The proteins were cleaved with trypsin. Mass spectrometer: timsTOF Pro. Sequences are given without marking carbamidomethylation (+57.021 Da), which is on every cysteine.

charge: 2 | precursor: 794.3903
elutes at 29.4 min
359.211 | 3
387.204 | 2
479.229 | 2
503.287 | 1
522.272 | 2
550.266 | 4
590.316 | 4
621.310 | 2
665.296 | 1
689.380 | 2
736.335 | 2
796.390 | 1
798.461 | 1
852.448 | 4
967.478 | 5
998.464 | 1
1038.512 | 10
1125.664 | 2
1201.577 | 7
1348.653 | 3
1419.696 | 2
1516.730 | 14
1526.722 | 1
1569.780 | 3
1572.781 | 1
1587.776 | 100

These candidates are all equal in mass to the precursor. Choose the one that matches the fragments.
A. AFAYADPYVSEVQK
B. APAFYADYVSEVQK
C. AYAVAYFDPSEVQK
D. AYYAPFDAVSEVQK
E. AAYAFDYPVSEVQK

(B)
Matched b and y fragment ions: 7 for A, 15 for B, 4 for C, 5 for D and 5 for E.

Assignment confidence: near certain
Assigned peaks: 503.29 (y4) | 590.32 (y5) | 689.38 (y6) | 852.45 (y7) | 967.48 (y8) | 1038.51 (y9) | 1201.58 (y10) | 1348.65 (y11) | 1419.70 (y12) | 1516.73 (y13) | 387.20 (b4) | 550.27 (b5) | 621.31 (b6) | 736.34 (b7) | 998.46 (b9) | 359.21 (a4) | 522.27 (a5) | 1587.78 (p) | 479.23 (int(PAFY)) | 665.30 (int(PAFYAD))